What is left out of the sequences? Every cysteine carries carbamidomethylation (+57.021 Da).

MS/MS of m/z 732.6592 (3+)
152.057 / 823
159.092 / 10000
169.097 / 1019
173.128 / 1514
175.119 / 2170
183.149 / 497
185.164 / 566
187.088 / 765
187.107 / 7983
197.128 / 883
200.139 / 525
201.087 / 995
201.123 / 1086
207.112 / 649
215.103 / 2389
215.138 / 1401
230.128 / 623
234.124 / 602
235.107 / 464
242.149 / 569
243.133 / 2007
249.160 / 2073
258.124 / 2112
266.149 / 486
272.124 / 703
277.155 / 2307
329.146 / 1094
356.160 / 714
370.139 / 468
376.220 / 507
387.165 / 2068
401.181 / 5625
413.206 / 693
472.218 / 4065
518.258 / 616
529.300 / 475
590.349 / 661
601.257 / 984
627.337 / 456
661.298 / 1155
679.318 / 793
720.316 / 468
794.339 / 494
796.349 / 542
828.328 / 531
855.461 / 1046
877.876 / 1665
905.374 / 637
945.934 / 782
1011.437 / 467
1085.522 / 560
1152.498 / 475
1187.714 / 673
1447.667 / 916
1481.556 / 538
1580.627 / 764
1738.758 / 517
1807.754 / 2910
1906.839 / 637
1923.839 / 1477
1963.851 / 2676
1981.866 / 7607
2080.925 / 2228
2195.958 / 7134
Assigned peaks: y1 at 175.119 | y15 2+ at 877.876 | y18 at 1981.866 | y18 3+ at 661.298 | y19 at 2080.925 | b2 at 215.103 | b3 at 272.124 | b4 at 329.146 | y17-H2O at 1906.839 | y18-H2O at 1963.851 | a2 at 187.107 | p at 2195.958 | imm(W) at 159.092
First choice: DVGGIVLANACGPCIGQWDR with a calcium ion in place of two protons (+37.947 Da); the site is not settled
Conf.: 0.30
Runners-up: another sequence or form, 0.70

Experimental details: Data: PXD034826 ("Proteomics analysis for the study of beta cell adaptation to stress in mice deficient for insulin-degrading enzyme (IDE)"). Species sampled: Mus musculus. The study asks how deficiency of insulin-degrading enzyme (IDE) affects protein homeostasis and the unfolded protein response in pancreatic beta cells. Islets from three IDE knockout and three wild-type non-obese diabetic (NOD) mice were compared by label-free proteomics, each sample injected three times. Recorded for this sample: strain: NOD; material: pancreatic islets. Digestion enzyme: trypsin. Spectra from timsTOF. Where isotope peaks gave a fragment's charge, it was converted to its singly charged m/z.